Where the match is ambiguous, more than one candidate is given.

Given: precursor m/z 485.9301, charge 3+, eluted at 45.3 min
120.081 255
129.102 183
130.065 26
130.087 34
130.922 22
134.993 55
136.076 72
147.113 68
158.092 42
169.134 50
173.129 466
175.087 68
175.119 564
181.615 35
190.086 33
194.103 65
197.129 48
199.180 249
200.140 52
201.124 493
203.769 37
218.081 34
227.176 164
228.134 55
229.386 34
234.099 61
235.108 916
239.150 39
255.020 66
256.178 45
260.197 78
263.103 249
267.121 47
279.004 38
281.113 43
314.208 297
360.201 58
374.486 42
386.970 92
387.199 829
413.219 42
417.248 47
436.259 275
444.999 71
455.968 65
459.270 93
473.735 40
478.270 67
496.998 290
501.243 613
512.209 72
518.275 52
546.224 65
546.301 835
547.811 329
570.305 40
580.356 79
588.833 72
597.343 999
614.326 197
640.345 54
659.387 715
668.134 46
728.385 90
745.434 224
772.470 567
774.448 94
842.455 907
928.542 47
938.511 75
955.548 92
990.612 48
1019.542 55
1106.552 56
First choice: DFVRPLNINPDR (confidence 0.99)
Monoisotopic mass: 1454.7630 Da; Mass error: +3.7 ppm; Share of listed intensity explained: 48%; Bond coverage: 7 of 11; Source protein: Doublesex- and mab-3-related transcription factor B1 (DMRTB1, Q96MA1); Position in protein: 191-202; Protein's organism: Homo sapiens
Peak labels: 175.119 [y1], 387.199 [y3], 194.103 [y3++], 501.243 [y4], 614.326 [y5], 938.511 [y8], 547.811 [y9++], 597.343 [y10++], 263.103 [b2], 518.275 [b4], 842.455 [b7], 955.548 [b8], 478.270 [b8++], 158.092 [y1-NH3], 588.833 [y10-NH3++], 413.219 [b7-NH3++], 235.108 [a2], 200.140 [internal-LN-CO], 228.134 [internal-LN], 256.178 [internal-VR], 120.081 [immonium F]

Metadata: In terms of species, the sample is from Homo sapiens. Acquired with HCD fragmentation.